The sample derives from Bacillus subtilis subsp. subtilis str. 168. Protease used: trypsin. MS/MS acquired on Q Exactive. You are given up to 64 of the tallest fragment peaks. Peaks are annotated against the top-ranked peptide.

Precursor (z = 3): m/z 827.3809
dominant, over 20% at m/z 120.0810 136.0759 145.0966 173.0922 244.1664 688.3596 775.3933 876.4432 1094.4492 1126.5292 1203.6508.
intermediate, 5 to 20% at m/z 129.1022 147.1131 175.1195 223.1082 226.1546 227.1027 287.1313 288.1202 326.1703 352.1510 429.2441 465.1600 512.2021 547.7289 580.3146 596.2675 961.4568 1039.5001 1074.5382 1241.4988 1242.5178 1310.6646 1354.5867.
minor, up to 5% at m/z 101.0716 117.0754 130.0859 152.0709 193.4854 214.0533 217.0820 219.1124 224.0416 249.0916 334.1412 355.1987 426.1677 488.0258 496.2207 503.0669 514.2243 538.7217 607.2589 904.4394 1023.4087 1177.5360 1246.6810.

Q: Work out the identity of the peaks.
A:
147.1131 y1 +K
244.1664 y2 +P
429.2441 y4 +GQ
688.3596 y7 +GTT
775.3933 y8 +S
876.4432 y9 +T
1039.5001 y10 +Y
1126.5292 y11 +S
173.0922 b2 +TA
288.1202 b3 +D
1023.4087 b9
512.2021 b9 2+
1094.4492 b10 +A
547.7289 b10 2+
1241.4988 b11 +F
1354.5867 b12 +L
129.1022 y1-H2O
130.0859 y1-NH3
226.1546 y2-H2O
355.1987 y3-NH3
538.7217 b10-H2O 2+
145.0966 a2
217.0820 internal DT
219.1124 internal AF
334.1412 internal SYT-H2O
352.1510 internal SYT
101.0716 imm(Q)
120.0810 imm(F)
136.0759 imm(Y)

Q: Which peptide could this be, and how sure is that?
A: TADTTRDDM(ox)AFLSYTSGTTGQPK
Confidence: 99%

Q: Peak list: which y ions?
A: y1, y2, y4, y7, y8, y9, y10 and y11.

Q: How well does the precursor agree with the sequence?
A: Against the calculated m/z of 827.3797, the error is +1.4 ppm.

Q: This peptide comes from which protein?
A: Uncharacterized acyl--CoA ligase YtcI (ytcI, C0SPB0), residues 164 to 186.